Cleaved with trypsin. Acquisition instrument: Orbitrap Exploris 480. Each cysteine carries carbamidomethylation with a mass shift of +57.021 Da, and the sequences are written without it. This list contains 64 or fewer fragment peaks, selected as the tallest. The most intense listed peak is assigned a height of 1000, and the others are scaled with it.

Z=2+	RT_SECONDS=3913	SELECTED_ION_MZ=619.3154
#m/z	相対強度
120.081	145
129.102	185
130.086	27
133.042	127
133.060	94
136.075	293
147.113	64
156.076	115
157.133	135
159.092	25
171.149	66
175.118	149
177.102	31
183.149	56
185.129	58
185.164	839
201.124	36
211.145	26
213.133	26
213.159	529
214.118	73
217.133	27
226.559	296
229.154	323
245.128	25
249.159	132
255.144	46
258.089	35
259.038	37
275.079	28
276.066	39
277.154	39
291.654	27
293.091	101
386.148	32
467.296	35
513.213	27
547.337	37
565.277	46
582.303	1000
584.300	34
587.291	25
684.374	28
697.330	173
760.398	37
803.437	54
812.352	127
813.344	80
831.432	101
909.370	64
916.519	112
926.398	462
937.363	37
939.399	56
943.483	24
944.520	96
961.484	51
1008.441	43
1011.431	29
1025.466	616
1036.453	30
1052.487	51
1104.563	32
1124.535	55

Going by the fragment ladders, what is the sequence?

Precursor m/z 619.3154 at 2+ works out to 1236.616 Da neutral mass.

Here is the y series, read from the C-terminus and starting from water plus a proton (19.018):
y1 175.118: +156.100 = R
y ion 582.303: +407.185 = an unresolved gap
y ion 697.330: +115.027 = D
y ion 812.352: +115.022 = D
y ion 926.398: +114.046 = N
y ion 1025.466: +99.068 = V
y ion 1124.535: +99.069 = V
Subtract the last y ion from the whole peptide (MH+): 113.09 = L/I

Sequence with mass gaps: LVVNDD[gap 407.185]R. Any L could be I.

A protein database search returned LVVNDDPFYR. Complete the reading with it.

- PFY: calculated 407.185, observed 407.185
The peptide's calculated mass is 1236.614 Da.

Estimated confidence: secure, 99%
Marked peaks: 120.081 [imm(F)], 136.075 [imm(Y)], 175.118 [y(1)], 185.164 [a(2)], 213.159 [b(2)], 214.118 [internal VN], 217.133 [internal PF-CO], 245.128 [internal PF], 565.277 [y(4)-NH3], 582.303 [y(4)], 697.330 [y(5)], 812.352 [y(6)], 909.370 [y(7)-NH3], 926.398 [y(7)], 1008.441 [y(8)-NH3], 1025.466 [y(8)], 1124.535 [y(9)]